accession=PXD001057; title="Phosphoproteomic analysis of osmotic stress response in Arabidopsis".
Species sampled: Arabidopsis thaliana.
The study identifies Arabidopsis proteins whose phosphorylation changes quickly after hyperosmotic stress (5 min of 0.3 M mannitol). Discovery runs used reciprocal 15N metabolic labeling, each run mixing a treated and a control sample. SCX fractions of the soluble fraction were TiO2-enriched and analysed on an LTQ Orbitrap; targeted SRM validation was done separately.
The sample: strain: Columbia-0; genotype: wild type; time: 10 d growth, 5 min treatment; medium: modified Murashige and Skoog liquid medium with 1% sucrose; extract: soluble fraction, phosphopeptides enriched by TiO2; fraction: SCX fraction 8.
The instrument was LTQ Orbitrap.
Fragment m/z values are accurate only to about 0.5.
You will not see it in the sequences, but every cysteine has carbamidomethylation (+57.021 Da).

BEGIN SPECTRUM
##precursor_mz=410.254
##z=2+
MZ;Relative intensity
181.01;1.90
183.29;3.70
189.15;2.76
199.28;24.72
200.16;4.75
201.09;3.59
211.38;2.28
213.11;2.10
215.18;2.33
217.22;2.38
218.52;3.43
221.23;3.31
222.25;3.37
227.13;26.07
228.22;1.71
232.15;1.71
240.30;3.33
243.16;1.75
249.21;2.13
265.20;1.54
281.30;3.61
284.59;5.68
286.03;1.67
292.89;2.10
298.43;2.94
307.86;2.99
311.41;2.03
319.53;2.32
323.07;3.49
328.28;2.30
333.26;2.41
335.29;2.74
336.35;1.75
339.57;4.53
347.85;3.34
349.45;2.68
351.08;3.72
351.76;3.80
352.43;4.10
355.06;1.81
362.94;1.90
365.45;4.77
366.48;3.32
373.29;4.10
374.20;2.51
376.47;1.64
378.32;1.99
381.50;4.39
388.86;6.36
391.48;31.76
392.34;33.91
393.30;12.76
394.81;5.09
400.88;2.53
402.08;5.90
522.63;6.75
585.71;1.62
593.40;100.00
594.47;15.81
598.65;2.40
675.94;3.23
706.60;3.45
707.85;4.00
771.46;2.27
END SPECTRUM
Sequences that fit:
#1 LIAQ[+0.9840]VFK 60%
#2 LLAEFVK 20%
#3 LLAFLDK 5%
Observed mass: 818.493 Da
Labelled peaks for the leading candidate:
- 199.28: a2+
- 227.13: b2+
- 593.40: y5+
- 594.47: y5+ iso1
- 706.60: y6+